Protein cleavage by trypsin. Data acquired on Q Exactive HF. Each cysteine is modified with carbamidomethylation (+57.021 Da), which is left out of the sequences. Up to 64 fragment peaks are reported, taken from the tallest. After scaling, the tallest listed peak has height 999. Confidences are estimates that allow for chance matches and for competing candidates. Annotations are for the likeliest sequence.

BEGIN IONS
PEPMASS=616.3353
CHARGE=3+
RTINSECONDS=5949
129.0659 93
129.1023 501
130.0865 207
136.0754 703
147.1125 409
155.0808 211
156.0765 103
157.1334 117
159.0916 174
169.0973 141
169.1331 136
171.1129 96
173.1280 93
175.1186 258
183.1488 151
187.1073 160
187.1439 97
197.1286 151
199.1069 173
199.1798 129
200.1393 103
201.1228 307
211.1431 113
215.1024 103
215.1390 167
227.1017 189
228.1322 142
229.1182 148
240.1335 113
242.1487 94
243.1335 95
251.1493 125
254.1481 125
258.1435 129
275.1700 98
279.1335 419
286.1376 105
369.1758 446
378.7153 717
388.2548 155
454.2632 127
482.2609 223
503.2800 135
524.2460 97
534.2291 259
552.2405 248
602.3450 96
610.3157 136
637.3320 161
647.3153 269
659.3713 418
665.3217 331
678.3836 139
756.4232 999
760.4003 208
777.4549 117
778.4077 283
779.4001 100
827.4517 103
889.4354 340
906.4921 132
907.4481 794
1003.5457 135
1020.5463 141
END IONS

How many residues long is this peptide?
17 residues long.

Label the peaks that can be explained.
129.1023 -> y1-H2O, 130.0865 -> y1-NH3, 147.1125 -> y1, 155.0808 -> internal PG, 169.0973 -> internal AP, 171.1129 -> internal GL, 187.1073 -> internal VD-CO, 201.1228 -> internal DL-CO, 215.1024 -> internal VD, 215.1390 -> internal IE-CO, 229.1182 -> internal DL, 242.1487 -> internal LQ, 243.1335 -> internal IE, 251.1493 -> internal LH, 254.1481 -> internal PGV, 258.1435 -> y2-NH3, 275.1700 -> y2, 286.1376 -> internal DGL, 369.1758 -> internal PGVD, 378.7153 -> y7^2+, 388.2548 -> y3, 482.2609 -> internal PGVDL, 503.2800 -> y4, 524.2460 -> a5, 534.2291 -> b5-H2O, 552.2405 -> b5, 602.3450 -> y5, 610.3157 -> internal PGVDLQ, 637.3320 -> a6, 647.3153 -> b6-H2O, 659.3713 -> y6, 665.3217 -> b6, 756.4232 -> y7, 760.4003 -> b7-H2O, 778.4077 -> b7, 827.4517 -> y8, 889.4354 -> b8-H2O, 907.4481 -> b8

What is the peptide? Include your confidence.
* EDGLHLIEIAPGVDLQK (very high, 99%)

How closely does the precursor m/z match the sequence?
The error is +0.2 ppm, given a calculated m/z of 616.3352.